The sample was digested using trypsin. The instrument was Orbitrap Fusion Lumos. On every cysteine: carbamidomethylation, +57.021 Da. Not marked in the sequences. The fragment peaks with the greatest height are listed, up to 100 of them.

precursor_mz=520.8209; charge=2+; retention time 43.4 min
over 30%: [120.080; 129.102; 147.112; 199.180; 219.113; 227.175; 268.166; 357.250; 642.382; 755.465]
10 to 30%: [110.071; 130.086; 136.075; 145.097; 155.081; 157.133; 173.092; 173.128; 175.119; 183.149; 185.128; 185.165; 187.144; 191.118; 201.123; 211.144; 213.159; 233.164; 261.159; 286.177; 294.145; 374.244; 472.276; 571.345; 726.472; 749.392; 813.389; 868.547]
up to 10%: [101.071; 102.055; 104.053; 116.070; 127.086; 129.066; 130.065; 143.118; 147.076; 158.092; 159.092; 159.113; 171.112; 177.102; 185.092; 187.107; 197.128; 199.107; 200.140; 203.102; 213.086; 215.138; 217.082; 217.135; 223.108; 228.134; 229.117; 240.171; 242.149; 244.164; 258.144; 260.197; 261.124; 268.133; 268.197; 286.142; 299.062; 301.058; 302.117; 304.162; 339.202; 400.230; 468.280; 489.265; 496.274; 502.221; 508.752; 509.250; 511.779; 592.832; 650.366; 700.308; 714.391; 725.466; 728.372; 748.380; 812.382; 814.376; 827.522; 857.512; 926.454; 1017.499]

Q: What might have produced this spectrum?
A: ATILAVDPIK, probability 0.99

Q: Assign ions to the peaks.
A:
- 147.11: y(1)
- 260.20: y(2)
- 357.25: y(3)
- 472.28: y(4)
- 571.35: y(5)
- 642.38: y(6)
- 755.47: y(7)
- 868.55: y(8)
- 173.09: b(2)
- 286.18: b(3)
- 129.10: y(1)-H2O
- 130.09: y(1)-NH3
- 155.08: b(2)-H2O
- 268.17: b(3)-H2O
- 145.10: a(2)
- 286.14: internal AVD

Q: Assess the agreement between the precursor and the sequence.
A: The calculated value is m/z 520.8211, and the resulting error is -0.5 ppm.

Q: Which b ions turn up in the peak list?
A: b2 and b3.